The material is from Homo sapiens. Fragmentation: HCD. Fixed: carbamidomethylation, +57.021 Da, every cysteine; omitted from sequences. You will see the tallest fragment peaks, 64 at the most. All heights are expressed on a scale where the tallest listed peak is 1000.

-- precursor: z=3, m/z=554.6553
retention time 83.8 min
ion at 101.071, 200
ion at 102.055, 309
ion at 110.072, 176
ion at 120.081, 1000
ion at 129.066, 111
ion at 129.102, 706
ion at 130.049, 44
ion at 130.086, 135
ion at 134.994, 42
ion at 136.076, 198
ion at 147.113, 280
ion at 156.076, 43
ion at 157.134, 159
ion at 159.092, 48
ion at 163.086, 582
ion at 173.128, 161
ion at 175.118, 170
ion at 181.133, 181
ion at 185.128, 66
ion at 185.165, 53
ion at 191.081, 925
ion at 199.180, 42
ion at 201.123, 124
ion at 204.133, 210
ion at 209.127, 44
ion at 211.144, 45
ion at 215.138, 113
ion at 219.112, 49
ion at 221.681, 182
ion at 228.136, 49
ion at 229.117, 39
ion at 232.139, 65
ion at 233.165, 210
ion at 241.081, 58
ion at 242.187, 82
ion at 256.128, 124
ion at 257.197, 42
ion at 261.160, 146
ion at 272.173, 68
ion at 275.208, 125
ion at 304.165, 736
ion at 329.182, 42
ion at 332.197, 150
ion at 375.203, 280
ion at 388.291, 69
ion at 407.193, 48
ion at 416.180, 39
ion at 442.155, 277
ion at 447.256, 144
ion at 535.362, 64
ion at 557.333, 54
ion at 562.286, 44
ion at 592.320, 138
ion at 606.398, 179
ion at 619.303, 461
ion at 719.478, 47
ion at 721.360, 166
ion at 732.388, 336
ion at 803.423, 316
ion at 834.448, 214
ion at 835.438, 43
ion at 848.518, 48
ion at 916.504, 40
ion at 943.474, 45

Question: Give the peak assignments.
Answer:
147.113,y1
204.133,y2
447.256,y5
562.286,y6
619.303,y7
732.388,y8
803.423,y9
916.504,y10
129.102,y1-H2O
130.086,y1-NH3
136.076,immonium Y

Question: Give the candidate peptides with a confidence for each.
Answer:
* DYLIKLLALGDSGVGK, 99%
Likely interfering peptide: KVESLQEEIAFLKK (3+, m/z 554.65): y2 275.208, y3 388.291, y4 535.362, y5 606.398, y6 719.478, y7 848.518, b8 943.474